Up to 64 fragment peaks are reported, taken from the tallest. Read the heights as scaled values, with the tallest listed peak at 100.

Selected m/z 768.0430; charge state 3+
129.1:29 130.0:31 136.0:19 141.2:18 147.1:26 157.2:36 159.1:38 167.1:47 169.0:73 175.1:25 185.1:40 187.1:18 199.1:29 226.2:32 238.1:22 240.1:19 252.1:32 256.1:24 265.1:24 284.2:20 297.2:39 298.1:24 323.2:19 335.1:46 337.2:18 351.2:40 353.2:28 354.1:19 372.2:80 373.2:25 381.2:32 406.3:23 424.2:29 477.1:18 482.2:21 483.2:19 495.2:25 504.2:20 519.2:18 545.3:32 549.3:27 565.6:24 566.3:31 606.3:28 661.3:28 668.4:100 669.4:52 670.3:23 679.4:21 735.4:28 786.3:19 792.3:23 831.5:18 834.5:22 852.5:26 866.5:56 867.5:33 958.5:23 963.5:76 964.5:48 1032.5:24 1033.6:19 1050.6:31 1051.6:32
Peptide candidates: no confident match
Observed mass: 2301.107 Da

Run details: This one is from Mus musculus. What were the spectra measured on? Orbitrap Fusion Lumos. Fragment tolerance: 0.5 m/z.